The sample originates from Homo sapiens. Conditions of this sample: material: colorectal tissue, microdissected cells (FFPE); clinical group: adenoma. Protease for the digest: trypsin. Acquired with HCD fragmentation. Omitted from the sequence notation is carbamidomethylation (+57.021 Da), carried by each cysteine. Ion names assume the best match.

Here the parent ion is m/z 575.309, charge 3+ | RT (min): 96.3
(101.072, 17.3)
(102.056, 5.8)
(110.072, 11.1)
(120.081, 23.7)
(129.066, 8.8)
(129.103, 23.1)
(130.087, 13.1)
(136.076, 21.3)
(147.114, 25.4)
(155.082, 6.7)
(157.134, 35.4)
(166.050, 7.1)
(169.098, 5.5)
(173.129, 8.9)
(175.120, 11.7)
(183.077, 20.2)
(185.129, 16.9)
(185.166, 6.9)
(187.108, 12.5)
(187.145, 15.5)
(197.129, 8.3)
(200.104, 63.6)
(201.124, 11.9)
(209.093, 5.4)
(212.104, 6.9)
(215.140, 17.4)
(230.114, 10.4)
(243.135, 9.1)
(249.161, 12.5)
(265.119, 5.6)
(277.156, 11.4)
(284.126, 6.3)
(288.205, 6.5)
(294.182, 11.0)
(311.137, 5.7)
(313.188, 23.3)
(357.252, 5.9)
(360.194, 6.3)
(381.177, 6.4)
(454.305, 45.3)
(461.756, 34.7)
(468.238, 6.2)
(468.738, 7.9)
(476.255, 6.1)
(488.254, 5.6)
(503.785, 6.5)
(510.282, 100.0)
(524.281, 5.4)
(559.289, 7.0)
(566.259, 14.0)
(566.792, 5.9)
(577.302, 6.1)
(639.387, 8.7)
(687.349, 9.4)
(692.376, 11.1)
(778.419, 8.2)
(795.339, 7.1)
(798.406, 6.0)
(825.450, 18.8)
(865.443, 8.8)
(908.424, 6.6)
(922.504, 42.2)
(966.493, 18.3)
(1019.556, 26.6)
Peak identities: 147.114 is y1 +K | 357.252 is y3 +PL | 454.305 is y4 +P | 639.387 is y6 +GQ | 825.450 is y8 +GE | 922.504 is y9 +P | 461.756 is y9++ | 1019.556 is y10 +P | 510.282 is y10++ | 200.104 is b2 +AQ | 313.188 is b3 +L | 476.255 is b4 +Y | 577.302 is b5 +T | 129.103 is y1-H2O | 130.087 is y1-NH3 | 183.077 is b2-NH3 | 559.289 is b5-H2O | 687.349 is b6-H2O | 155.082 is PG internal | 212.104 is TQ-H2O internal | 230.114 is TQ internal | 249.161 is LY-CO internal | 265.119 is YT internal | 277.156 is LY internal | 284.126 is PGE internal | 381.177 is PPGE internal | 566.259 is PPGEGQ internal | 101.072 is Q immonium | 102.056 is E immonium | 136.076 is Y immonium
Peptide candidates:
* AQLYTQPPGEGQPPLK (confidence 99%)
Formula: C78H122N20O24
Theoretical neutral mass: 1722.8941 Da
Share of listed intensity explained: 63%
Backbone bonds with an ion: 11 of 15
Species: Homo sapiens
Measured neutral mass: 1722.905 Da
Order not shown by the fragments: A1-Q2, G9-E10, G11-Q12, P14-L15